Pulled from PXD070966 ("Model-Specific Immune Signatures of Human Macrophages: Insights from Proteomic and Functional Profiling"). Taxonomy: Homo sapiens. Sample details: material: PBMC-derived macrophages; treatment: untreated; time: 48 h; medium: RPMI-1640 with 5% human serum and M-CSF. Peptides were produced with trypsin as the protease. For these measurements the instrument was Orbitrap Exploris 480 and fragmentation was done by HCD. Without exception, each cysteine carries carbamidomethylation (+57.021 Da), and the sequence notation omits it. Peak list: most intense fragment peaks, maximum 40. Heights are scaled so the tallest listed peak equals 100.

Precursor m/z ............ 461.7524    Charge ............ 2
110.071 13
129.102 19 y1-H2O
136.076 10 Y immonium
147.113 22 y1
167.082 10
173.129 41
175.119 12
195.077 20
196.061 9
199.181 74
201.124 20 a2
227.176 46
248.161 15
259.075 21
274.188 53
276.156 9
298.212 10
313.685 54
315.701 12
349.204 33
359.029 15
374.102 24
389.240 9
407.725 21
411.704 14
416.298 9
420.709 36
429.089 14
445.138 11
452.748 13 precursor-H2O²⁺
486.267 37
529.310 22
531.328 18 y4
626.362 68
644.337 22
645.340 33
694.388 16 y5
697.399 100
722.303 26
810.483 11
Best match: EVYLDRK, highly likely, 90%
Elemental formula: C41H67N11O13 | Calculated mass: 921.4920 Da | Intensity explained: 11% | Bonds covered: 3 of 6 | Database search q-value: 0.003 | Source protein: Tyrosine-protein kinase SYK (SYK, P43405) | Position in protein: 362-368 | Observed mass: 921.490 Da | Stretches of unproven order: E1-V2, L4-R6